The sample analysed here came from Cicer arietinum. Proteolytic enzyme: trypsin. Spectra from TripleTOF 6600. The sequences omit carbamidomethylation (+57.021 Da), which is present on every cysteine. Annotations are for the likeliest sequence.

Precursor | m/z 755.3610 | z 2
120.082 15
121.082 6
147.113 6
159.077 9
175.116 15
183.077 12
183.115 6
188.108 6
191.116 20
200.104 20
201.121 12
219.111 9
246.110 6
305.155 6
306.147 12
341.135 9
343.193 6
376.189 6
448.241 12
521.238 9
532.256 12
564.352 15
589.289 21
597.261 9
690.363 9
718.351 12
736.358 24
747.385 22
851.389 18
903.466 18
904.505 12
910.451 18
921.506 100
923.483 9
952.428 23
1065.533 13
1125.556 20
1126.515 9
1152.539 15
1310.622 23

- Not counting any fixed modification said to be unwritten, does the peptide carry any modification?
  Modifications to report: none.

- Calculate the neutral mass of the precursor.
  Evaluating 2 × (m/z − 1.00728) gives 1508.707 Da.

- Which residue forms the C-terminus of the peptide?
  Residue: lysine (K).

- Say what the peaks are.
  imm(F) (120.082) | y1 (147.113) | b2-NH3 (183.077) | b2 (200.104) | int. SAS (246.110) | y4 (376.189) | y7 (589.289) | y8-H2O (718.351) | y8 (736.358) | y9 (851.389) | y10 (952.428) | y11 (1065.533) | y12 (1152.539) | y14 (1310.622)

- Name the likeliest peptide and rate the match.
  * AQSASLTDFGGVGDGK, probability 99%